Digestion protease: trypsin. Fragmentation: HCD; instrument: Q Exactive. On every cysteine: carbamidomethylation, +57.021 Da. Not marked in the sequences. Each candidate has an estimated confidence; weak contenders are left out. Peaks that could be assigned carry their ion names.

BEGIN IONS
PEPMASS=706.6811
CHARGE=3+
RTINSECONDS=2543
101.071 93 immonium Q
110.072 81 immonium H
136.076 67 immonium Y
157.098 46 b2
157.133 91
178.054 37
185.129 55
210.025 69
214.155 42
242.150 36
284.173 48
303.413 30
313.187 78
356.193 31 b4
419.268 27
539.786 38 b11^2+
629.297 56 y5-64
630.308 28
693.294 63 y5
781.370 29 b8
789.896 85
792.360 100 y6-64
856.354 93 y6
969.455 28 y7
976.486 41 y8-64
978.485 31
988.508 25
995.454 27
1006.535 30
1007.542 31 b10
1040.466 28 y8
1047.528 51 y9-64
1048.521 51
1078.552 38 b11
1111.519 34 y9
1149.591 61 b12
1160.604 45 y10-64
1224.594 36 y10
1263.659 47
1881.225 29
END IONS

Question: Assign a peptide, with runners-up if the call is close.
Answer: VGAQSSNHLIAAIYNEQM[Oxidation]R
Probability: 90%
Close rivals: -

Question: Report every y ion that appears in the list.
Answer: y5, y6, y7, y8, y9 and y10.